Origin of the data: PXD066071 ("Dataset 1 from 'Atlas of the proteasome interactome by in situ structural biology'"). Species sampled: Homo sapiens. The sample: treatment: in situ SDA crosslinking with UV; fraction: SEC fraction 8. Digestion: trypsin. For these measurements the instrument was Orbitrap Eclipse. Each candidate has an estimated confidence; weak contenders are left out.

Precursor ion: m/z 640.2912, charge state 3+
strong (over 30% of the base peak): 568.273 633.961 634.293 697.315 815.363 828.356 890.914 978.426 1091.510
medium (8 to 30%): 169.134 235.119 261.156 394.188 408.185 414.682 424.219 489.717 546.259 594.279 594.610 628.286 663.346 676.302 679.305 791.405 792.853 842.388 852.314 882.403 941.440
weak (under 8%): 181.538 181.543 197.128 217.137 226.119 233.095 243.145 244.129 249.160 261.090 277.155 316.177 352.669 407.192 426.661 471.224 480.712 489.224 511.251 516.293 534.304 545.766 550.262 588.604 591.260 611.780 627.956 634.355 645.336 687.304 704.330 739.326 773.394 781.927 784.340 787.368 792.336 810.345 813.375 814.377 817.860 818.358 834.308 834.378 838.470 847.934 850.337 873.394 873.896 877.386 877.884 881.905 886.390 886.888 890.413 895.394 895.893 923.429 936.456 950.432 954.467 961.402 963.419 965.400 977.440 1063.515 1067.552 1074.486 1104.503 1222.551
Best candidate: HPVSLEQYLMEGSYNK and an aluminium ion in place of three protons (+23.958 Da), position not fixed by the fragments 0.90
From protein: 26S proteasome non-ATPase regulatory subunit 8 (PSMD8, P48556); Residues: 228-243; Observed mass: 1917.852 Da
Annotation: 261.16 y2 | 424.22 y3 | 511.25 y4 | 568.27 y5 | 697.32 y6 | 828.36 y7 | 414.68 y7++ | 941.44 y8 | 471.22 y8++ | 1104.50 y9 | 235.12 b2 | 534.30 b5 | 687.30 b6 | 815.36 b7 | 408.19 b7++ | 978.43 b8 | 489.72 b8++ | 1091.51 b9 | 546.26 b9++ | 1222.55 b10 | 611.78 b10++ | 676.30 b11++ | 886.89 b15++ | 243.15 y2-H2O | 244.13 y2-NH3 | 407.19 y3-NH3 | 550.26 y5-H2O | 679.31 y6-H2O | 810.35 y7-H2O | 923.43 y8-H2O | 784.34 y13-H2O++ | 882.40 y15-H2O++ | 316.18 b3-H2O | 516.29 b5-H2O | 961.40 b8-NH3 | 480.71 b8-H2O++ | 1074.49 b9-NH3 | 739.33 b13-H2O++ | 787.37 a7 | 950.43 a8 | 1063.52 a9 | 634.29 parent-H2O+++ | 169.13 int(PV-CO) | 197.13 int(PV) | 233.10 int(ME-CO) | 249.16 int(YL-CO) | 261.09 int(ME) | 277.16 int(YL)